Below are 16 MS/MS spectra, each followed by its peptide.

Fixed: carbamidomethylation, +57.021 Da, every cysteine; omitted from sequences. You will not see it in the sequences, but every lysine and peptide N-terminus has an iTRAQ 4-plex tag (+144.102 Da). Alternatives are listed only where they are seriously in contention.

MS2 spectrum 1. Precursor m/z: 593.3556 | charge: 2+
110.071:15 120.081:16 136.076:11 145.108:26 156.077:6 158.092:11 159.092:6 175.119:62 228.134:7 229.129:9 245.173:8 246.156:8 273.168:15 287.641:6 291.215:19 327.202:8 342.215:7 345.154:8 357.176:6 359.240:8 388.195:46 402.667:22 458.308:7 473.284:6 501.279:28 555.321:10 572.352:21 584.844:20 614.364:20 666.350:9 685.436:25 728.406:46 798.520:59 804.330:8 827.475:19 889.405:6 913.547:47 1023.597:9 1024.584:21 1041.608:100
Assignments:
ion	m/z
tag ion	145.11
y1-NH3	158.09
y1	175.12
internal LN	228.13
y2-NH3	229.13
a1	245.17
y2	246.16
b1	273.17
internal LNV	327.20
y3-NH3	342.22
y3	359.24
b2	388.20
y4	458.31
a3	473.28
b3	501.28
y5-NH3	555.32
y5	572.35
precursor-NH3++	584.84
b4	614.36
y6	685.44
b5	728.41
y7	798.52
b6	827.48
y8	913.55
Top hit: QDLLNVLAR
Confidence in the match: 99%
Next best: none in contention
Calculated mass: 1184.6999 Da
Organism: Mus musculus

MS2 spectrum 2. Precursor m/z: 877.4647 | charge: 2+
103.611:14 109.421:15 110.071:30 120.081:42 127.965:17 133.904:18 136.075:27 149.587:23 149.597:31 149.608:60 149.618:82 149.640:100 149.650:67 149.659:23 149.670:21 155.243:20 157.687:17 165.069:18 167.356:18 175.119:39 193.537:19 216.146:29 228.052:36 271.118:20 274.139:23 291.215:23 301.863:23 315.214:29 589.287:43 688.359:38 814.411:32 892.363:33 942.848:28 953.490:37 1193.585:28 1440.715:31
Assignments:
ion	m/z
immonium Y	136.08
y1	175.12
b1	216.15
b2	315.21
b4	589.29
b5	688.36
y8	953.49
Top hit: AVCNVIASLLYACR
Confidence in the match: 90%
Next best: none in contention
Calculated mass: 1752.9137 Da
Organism: Mus musculus

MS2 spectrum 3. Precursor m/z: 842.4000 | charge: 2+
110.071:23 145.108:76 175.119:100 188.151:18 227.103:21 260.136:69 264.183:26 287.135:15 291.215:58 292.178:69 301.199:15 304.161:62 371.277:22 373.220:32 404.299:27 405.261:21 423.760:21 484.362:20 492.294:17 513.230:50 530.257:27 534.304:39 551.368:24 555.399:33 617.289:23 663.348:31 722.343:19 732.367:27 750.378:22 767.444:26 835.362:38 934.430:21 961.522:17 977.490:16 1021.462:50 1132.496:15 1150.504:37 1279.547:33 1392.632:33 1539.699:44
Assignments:
ion	m/z
tag ion	145.11
y1	175.12
internal PE	227.10
a1	264.18
y2-NH3	287.14
b1	292.18
y2	304.16
b2	405.26
y4-NH3	513.23
y4	530.26
b3	534.30
y5	617.29
b4	663.35
b5-H2O	732.37
b5	750.38
y7	835.36
y8	934.43
y9	1021.46
y10-H2O	1132.50
y10	1150.50
y11	1279.55
y12	1392.63
Top hit: FLEESVSMSPEER
Confidence in the match: 99%
Next best: none in contention
Calculated mass: 1682.7943 Da

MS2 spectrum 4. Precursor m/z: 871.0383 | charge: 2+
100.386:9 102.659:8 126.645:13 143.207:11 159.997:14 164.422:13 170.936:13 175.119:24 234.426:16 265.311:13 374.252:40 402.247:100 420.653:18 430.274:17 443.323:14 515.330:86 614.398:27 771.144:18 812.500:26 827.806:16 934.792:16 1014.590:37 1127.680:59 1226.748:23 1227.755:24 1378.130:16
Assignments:
ion	m/z
y1	175.12
a3	374.25
b3	402.25
y4	430.27
b4	515.33
b5	614.40
y8	812.50
y10	1014.59
y11	1127.68
y12	1226.75
y12 iso1	1227.76
Top hit: SGLLVLTTPLATLAAR
Confidence in the match: 90%
Next best: none in contention
Calculated mass: 1740.0631 Da
Organism: Mus musculus

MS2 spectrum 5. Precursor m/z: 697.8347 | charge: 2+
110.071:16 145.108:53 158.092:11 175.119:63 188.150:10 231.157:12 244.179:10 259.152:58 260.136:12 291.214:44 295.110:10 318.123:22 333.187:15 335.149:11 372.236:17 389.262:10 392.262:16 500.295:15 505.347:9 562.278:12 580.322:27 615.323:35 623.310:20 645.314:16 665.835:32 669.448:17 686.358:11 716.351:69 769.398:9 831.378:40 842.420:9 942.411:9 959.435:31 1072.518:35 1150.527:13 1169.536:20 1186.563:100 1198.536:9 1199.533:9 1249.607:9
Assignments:
ion	m/z
tag ion	145.11
y1-NH3	158.09
y1	175.12
a1	231.16
b1	259.15
y2-NH3	318.12
y2	335.15
b2	372.24
b3	500.30
y4	562.28
b4	615.32
y5-CH4SO	645.31
precursor-CH4SO++	665.84
b5	686.36
y6-CH4SO	716.35
b6-CH4SO	769.40
y7-CH4SO	831.38
y8-CH4SO	959.44
y9-CH4SO	1072.52
Top hit: NLQDAM[Oxidation]QVCR
Confidence in the match: 99%
Next best: none in contention
Calculated mass: 1393.6564 Da
Organism: Mus musculus

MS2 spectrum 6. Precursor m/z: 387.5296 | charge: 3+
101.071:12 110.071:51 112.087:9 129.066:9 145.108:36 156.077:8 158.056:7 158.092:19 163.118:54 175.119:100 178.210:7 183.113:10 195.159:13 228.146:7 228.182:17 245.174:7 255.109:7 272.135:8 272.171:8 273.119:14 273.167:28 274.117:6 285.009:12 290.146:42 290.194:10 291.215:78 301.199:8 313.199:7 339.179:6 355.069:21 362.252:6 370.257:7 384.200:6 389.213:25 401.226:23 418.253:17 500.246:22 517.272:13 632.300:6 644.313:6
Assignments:
ion	m/z
immonium Q	101.07
immonium R-NH3	112.09
tag ion	145.11
y1-NH3	158.09
y1	175.12
a1	245.17
y2-H2O	272.14
y2-NH3	273.12
b1	273.17
y2	290.15
b2-NH3	384.20
y3	389.21
b2	401.23
y4-NH3	500.25
y4	517.27
y5	632.30
b4	644.31
Top hit: QQQDQVDR
Confidence in the match: 99%
Next best: none in contention
Calculated mass: 1159.5703 Da
Organism: Mus musculus

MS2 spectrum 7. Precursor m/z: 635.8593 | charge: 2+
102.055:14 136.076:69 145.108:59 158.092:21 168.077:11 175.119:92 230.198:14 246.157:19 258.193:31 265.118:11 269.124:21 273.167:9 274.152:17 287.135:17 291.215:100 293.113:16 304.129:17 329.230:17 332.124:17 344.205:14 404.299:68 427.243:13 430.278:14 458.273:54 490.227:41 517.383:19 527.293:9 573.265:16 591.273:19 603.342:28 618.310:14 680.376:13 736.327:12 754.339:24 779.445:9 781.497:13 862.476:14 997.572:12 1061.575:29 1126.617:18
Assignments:
ion	m/z
immonium E	102.06
immonium Y	136.08
tag ion	145.11
a1	246.16
internal TY	265.12
b1	274.15
y1	291.22
y2	404.30
b3	490.23
y3	517.38
b4-H2O	573.27
b4	591.27
b5-H2O	736.33
b5	754.34
y5	781.50
y7	997.57
Top hit: ETDTYILK
Confidence in the match: 99%
Next best: none in contention
Calculated mass: 1269.7060 Da
Organism: Mus musculus

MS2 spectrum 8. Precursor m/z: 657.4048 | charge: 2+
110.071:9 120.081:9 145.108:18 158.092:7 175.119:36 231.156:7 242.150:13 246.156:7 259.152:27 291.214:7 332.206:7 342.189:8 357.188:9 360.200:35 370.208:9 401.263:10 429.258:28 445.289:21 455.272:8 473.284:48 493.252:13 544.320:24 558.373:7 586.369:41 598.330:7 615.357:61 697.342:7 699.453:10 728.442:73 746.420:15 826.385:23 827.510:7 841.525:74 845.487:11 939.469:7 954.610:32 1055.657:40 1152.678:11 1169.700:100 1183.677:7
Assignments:
ion	m/z
tag ion	145.11
y1-NH3	158.09
y1	175.12
a1	231.16
internal LQ	242.15
y2	246.16
b1	259.15
a2	332.21
b2-H2O	342.19
y3-NH3	357.19
b2	360.20
internal AGLQ	370.21
a3	445.29
b3-H2O	455.27
b3	473.28
y5	544.32
a4	558.37
b4	586.37
y6-NH3	598.33
y6	615.36
b5	699.45
y7	728.44
b7	827.51
y8	841.53
y9	954.61
y10	1055.66
Top hit: NTLLIAGLQAR
Confidence in the match: 99%
Next best: none in contention
Calculated mass: 1312.7949 Da
Organism: Mus musculus

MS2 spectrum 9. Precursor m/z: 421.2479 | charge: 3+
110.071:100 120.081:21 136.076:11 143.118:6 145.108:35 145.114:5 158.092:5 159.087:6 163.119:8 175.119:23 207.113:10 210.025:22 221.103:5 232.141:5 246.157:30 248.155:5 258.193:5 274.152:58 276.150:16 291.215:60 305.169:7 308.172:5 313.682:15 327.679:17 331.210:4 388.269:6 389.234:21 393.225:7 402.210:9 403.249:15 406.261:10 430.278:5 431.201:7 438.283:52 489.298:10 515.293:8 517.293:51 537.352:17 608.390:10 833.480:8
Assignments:
ion	m/z
immonium H	110.07
immonium F	120.08
tag ion	145.11
a1	248.16
b1	276.15
y1	291.22
internal HAV	308.17
b4++	327.68
b2	389.23
y2	438.28
a3	489.30
b3	517.29
y3	537.35
y4	608.39
Top hit: MIQHAVFK
Confidence in the match: 99%
Next best: none in contention
Calculated mass: 1260.7256 Da

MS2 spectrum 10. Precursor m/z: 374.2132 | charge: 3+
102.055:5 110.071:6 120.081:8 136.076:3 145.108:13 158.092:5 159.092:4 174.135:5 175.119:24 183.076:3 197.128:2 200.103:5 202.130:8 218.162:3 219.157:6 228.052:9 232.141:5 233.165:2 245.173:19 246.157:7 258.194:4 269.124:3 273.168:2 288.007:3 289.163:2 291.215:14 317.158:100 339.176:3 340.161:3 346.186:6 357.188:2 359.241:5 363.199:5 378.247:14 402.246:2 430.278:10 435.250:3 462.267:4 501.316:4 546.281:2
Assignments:
ion	m/z
tag ion	145.11
y1-NH3	158.09
y1	175.12
b1	258.19
y3	363.20
y4	462.27
b3	546.28
Top hit: ICQIVSTR
Confidence in the match: 90%
Next best: none in contention
Calculated mass: 1119.6192 Da
Organism: Mus musculus

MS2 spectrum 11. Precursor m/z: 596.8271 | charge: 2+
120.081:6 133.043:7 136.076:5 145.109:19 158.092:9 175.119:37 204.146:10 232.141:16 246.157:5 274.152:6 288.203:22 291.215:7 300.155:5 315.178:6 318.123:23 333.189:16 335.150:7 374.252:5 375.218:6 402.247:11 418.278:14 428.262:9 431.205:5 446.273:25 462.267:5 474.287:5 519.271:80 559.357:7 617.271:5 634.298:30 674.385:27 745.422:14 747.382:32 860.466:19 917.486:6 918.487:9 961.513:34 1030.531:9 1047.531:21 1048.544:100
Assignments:
ion	m/z
immonium C(cam)	133.04
tag ion	145.11
y1-NH3	158.09
y1	175.12
a1	204.15
b1	232.14
internal IDA	300.16
b2-H2O	315.18
y2-NH3	318.12
b2	333.19
y2	335.15
a3	418.28
b3-H2O	428.26
y3-NH3	431.21
b3	446.27
y4	519.27
b4	559.36
y5-NH3	617.27
y5	634.30
b5	674.39
b6	745.42
y6	747.38
y7	860.47
y8	961.51
Top hit: STLIDALCR
Confidence in the match: 99%
Next best: none in contention
Calculated mass: 1191.6403 Da
Organism: Mus musculus

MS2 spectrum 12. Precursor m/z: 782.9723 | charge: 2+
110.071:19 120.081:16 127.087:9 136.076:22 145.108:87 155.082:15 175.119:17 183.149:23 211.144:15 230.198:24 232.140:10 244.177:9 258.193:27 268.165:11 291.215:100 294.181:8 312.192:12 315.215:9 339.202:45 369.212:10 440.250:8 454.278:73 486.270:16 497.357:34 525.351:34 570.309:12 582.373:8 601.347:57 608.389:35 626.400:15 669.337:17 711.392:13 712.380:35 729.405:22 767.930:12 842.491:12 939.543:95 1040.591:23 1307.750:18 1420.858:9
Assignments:
ion	m/z
immonium F	120.08
internal GP-CO	127.09
immonium Y	136.08
tag ion	145.11
internal GP	155.08
internal PI-CO	183.15
internal PI	211.14
a1	230.20
b1	258.19
internal GPI	268.17
y1	291.22
internal PIT-H2O	294.18
internal PIT	312.19
b2	315.22
internal PLQ	339.20
internal GPIT	369.21
internal TPLQ	440.25
y2	454.28
internal PLQF	486.27
a4	497.36
b4	525.35
y3	601.35
b5-H2O	608.39
b5	626.40
y4-H2O	711.39
y4-NH3	712.38
y4	729.41
y5	842.49
y6	939.54
y7	1040.59
y10	1307.75
Top hit: IGPITPLQFYK
Confidence in the match: 99%
Next best: none in contention
Calculated mass: 1563.9268 Da
Organism: Mus musculus

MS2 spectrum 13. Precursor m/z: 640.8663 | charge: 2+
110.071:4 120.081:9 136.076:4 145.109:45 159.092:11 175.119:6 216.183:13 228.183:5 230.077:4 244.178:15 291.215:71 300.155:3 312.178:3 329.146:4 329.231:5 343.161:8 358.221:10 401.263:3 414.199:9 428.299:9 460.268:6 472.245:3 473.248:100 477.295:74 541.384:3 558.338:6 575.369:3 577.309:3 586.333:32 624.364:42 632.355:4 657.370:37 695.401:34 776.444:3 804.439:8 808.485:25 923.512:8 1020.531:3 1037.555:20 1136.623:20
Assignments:
ion	m/z
immonium F	120.08
tag ion	145.11
immonium W	159.09
a1	216.18
internal ND	230.08
b1	244.18
y1	291.22
internal DLA	300.16
internal NDL	343.16
b2	358.22
internal NDLA	414.20
y2-NH3	460.27
b3	473.25
y2	477.30
a4	558.34
b4	586.33
y3	624.36
precursor-NH3++	632.36
b5	657.37
y4	695.40
a6	776.44
b6	804.44
y5	808.49
y6	923.51
y7-NH3	1020.53
y7	1037.56
Top hit: VNDLAFWK
Confidence in the match: 99%
Next best: none in contention
Calculated mass: 1279.7168 Da
Organism: Mus musculus

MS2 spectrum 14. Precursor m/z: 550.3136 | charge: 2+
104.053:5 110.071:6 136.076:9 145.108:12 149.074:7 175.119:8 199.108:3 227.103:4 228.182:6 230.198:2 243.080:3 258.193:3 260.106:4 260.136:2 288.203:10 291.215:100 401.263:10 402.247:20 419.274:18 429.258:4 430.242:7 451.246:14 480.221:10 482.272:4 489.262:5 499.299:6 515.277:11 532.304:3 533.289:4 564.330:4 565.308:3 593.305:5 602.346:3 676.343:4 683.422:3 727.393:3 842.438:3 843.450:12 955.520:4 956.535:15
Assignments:
ion	m/z
tag ion	145.11
y1	175.12
a1	230.20
b1	258.19
y2	288.20
y7	842.44
Top hit: LLNPDDLR
Confidence in the match: 90%
Next best: none in contention
Calculated mass: 1098.6155 Da
Organism: Mus musculus

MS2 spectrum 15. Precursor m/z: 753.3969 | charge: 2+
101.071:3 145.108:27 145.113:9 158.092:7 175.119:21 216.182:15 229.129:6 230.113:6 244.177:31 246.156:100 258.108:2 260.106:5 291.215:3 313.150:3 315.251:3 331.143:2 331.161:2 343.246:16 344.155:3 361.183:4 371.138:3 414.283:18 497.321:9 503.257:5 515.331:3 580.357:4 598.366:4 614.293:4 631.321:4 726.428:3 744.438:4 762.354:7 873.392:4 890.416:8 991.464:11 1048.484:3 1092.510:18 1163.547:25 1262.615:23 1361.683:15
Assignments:
ion	m/z
immonium Q	101.07
tag ion	145.11
y1-NH3	158.09
y1	175.12
a1	216.18
y2-NH3	229.13
internal TQ	230.11
b1	244.18
y2	246.16
internal AAD	258.11
internal QM	260.11
internal TTQ-H2O	313.15
a2	315.25
internal MQA	331.14
internal TTQ	331.16
b2	343.25
y3-NH3	344.16
y3	361.18
b3	414.28
b4-H2O	497.32
y5	503.26
b4	515.33
b5-H2O	598.37
y6-NH3	614.29
y6	631.32
b6-H2O	726.43
b6	744.44
y7	762.35
y8-NH3	873.39
y8	890.42
y9	991.46
y10	1092.51
y11	1163.55
y12	1262.62
Top hit: VVATTQMQAADAR
Confidence in the match: 99%
Next best: none in contention
Calculated mass: 1504.7790 Da
Organism: Mus musculus

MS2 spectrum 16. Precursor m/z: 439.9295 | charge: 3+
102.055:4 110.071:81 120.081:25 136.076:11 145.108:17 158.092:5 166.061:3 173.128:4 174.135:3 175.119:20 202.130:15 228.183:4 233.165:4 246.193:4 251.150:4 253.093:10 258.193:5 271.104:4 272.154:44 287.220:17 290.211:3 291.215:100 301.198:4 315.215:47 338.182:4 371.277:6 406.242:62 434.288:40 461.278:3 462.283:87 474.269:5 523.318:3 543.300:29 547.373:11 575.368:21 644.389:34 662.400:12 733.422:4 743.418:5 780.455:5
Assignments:
ion	m/z
immonium H	110.07
immonium F	120.08
tag ion	145.11
a1	174.14
b1	202.13
internal IH	251.15
internal HD	253.09
y3++	272.15
a2	287.22
y1	291.22
b2	315.22
internal SIH	338.18
y2	406.24
a3	434.29
internal LFIS	461.28
b3	462.28
y3	543.30
a4	547.37
b4	575.37
b5-H2O	644.39
b5	662.40
y5	743.42
Top hit: GLFISIHDK
Confidence in the match: 99%
Next best: none in contention
Calculated mass: 1316.7696 Da
Organism: Mus musculus

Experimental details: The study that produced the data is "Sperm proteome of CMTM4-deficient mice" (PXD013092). organism=Mus musculus. Experimental condition: material: sperm; itraq mix: Cmtm4 knockout and wild type. The protease here was trypsin. The instrument in this experiment was Q Exactive.